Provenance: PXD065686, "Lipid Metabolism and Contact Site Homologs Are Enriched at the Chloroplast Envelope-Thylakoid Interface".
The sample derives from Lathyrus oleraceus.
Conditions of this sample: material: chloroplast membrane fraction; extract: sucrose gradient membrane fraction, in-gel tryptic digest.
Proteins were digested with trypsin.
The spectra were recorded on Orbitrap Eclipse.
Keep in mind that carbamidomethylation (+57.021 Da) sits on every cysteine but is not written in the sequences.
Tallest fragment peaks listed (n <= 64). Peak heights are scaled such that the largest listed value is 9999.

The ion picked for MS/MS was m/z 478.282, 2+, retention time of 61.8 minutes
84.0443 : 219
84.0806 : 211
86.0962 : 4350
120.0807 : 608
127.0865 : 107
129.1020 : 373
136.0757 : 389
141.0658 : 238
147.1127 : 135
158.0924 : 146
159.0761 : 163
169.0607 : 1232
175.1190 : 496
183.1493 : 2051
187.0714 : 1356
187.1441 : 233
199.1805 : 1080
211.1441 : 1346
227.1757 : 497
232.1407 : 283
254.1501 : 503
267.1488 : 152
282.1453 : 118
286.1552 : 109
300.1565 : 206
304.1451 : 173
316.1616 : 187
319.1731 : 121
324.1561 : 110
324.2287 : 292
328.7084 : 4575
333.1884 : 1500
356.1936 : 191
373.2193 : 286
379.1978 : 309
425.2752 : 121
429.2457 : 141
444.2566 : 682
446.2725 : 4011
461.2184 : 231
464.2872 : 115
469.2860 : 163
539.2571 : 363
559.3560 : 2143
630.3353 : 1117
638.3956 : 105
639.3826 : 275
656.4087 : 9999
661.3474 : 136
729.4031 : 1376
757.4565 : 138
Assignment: GEIPITIGR
Est. probability: 85%
Could also be: GEIPIITGR (10%)
Two adjacent residues could be the other way round.
Theoretical neutral mass: 954.5498 Da
Intensity explained: 75%
Backbone bonds with an ion: 6 of 8
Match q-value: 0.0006
From protein: non-specific serine/threonine protein kinase (KIW84_072205, A0A9D4VLI0)
Stretches of unproven order: G1-E2, T6-I7
Ion assignments, taking the likeliest candidate: Imm-E-H2O = 84.0443, Imm-L/I = 86.0962, y1-NH3 = 158.0924, a2 = 159.0761, b2-H2O = 169.0607, y1 = 175.1190, int(IP-CO) = 183.1493, b2 = 187.0714, int(IP) = 211.1441, y2 = 232.1407, b3-H2O = 282.1453, b3 = 300.1565, int(IPI) = 324.2287, y6++ = 328.7084, b4-H2O = 379.1978, int(IPIT) = 425.2752, y4-NH3 = 429.2457, y4 = 446.2725, y5 = 559.3560, y6-H2O = 638.3956, y6-NH3 = 639.3826, y6 = 656.4087